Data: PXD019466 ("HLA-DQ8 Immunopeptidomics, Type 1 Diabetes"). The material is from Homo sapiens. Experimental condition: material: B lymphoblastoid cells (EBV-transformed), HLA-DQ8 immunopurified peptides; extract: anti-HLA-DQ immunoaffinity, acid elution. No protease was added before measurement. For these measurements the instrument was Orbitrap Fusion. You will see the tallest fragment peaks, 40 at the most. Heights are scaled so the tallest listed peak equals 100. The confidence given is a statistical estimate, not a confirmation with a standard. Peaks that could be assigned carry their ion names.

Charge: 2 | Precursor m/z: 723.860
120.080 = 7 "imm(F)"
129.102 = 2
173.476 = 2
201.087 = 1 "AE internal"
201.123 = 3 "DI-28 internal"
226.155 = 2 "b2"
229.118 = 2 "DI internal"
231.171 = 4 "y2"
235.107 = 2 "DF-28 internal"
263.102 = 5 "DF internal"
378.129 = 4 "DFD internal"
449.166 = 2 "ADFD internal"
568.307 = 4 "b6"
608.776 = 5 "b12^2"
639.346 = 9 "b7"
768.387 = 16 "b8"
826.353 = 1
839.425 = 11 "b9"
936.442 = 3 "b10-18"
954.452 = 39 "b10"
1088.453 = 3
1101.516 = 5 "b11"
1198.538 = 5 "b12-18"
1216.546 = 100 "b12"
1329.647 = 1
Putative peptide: KPSPSAAEADFDIV (confidence 99%)
PTMs: none
Theoretical neutral mass: 1445.7038 Da
Bonds covered: 8 of 13
Organism: Homo sapiens
Measured neutral mass: 1445.705 Da
Order taken from the database: K1-P2, S3-A6, I13-V14